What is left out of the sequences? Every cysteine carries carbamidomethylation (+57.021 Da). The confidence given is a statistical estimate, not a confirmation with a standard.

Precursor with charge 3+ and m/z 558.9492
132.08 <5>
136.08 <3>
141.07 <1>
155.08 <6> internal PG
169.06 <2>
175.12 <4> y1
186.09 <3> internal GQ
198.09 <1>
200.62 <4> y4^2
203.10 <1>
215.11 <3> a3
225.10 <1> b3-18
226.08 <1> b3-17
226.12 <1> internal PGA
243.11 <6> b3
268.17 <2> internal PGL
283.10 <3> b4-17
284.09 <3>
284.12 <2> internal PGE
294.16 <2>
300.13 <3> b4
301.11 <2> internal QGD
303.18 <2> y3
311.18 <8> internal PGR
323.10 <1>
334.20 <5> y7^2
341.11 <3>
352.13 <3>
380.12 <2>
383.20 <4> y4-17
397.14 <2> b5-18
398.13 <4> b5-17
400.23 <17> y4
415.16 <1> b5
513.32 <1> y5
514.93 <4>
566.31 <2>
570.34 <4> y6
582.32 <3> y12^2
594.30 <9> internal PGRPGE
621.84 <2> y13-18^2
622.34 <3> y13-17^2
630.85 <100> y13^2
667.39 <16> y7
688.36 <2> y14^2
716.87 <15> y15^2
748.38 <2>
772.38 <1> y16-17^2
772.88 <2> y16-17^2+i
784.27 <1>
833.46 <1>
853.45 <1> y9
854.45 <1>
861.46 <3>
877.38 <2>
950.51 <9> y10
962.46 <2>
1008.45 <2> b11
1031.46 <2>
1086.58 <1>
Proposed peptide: GGQGDPGRPGEPGLPGAR [80%] or GANGDPGRPGEPGLPGAR [20%]
Another sequence also explains some of the peaks.

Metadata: The sample comes from Mus musculus. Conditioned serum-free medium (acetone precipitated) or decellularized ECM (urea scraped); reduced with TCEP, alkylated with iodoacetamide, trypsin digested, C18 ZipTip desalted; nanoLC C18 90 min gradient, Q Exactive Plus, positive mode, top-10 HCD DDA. Cleavage enzyme: trypsin. Fragmentation mode: HCD.